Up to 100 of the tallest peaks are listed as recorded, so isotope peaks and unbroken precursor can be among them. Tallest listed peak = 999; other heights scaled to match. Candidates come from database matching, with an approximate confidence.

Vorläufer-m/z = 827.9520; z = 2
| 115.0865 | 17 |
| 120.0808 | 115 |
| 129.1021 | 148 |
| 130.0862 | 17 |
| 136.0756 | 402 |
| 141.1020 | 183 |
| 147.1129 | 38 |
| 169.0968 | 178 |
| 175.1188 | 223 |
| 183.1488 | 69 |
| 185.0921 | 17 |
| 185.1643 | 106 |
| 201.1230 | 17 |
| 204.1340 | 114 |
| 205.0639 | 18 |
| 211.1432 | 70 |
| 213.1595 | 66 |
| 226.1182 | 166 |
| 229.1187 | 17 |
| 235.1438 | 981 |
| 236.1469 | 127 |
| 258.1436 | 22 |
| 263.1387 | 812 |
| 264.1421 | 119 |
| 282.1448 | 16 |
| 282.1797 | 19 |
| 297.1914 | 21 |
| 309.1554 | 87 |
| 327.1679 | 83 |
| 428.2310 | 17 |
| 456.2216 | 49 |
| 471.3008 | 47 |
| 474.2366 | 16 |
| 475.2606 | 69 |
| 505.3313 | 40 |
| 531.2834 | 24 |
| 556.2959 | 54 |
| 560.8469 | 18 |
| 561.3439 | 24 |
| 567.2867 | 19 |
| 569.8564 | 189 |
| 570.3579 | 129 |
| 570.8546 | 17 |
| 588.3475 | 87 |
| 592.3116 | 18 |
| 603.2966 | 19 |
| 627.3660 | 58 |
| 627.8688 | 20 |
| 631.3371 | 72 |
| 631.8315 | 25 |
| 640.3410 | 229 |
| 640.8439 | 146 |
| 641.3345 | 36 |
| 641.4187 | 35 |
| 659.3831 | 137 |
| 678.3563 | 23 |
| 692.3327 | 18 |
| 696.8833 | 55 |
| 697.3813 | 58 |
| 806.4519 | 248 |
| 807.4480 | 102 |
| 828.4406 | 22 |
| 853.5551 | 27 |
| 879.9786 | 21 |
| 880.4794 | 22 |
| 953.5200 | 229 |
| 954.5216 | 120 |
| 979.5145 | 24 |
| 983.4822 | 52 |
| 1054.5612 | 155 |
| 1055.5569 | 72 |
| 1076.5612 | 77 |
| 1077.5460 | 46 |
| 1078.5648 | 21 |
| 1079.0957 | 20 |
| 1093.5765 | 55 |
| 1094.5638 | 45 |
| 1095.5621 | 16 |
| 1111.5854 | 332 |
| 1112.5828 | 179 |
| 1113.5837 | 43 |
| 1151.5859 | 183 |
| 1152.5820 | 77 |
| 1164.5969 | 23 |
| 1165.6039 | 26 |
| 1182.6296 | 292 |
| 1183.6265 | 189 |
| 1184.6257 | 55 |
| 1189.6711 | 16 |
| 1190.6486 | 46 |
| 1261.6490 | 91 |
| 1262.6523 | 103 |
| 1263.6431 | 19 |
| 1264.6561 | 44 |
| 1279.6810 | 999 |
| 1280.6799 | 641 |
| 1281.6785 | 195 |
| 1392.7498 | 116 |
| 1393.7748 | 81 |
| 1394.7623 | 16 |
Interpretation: YVLPAGTFFAIRDGK
Certainty: 99%
Competing matches: none
Modifications: none; Calculated monoisotopic mass: 1653.8879 Da; Intensity explained: 80%; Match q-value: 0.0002
Ions assigned: 120.08 = immonium F, 129.10 = y1-H2O, 130.09 = y1-NH3, 136.08 = immonium Y, 141.10 = int. PA-CO, 147.11 = y1, 169.10 = int. PA, 183.15 = int. LP-CO, 185.16 = int. VL-CO, 204.13 = y2, 211.14 = int. LP, 213.16 = int. VL, 226.12 = int. PAG, 235.14 = a2, 236.15 = a2+i, 263.14 = b2, 264.14 = b2+i, 282.18 = int. LPA, 327.17 = int. PAGT, 474.24 = int. PAGTF, 475.26 = y4, 556.30 = y10^2, 588.35 = y5, 631.34 = y12-H2O^2, 640.34 = y12^2, 640.84 = y12^2+i, 659.38 = y6, 696.88 = y13^2, 697.38 = y13^2+i, 806.45 = y7, 807.45 = y7+i, 953.52 = y8, 954.52 = y8+i, 1054.56 = y9, 1055.56 = y9+i, 1093.58 = y10-H2O, 1094.56 = y10-NH3, 1095.56 = y10-NH3+i, 1111.59 = y10, 1112.58 = y10+i, 1113.58 = y10+2i, 1165.60 = y11-NH3, 1182.63 = y11, 1183.63 = y11+i, 1184.63 = y11+2i, 1262.65 = y12-NH3, 1279.68 = y12, 1280.68 = y12+i, 1281.68 = y12+2i, 1392.75 = y13

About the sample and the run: Species: Hyphomicrobium sp. MC8b. Cell pellets lysed in LDS buffer with bead beating; short SDS-PAGE, single gel band in-gel trypsin digestion; nanoLC C18 90-min gradient on Q Exactive HF, Top20 data-dependent HCD, label-free quantification. Digestion enzyme: trypsin. Acquired on Q Exactive HF.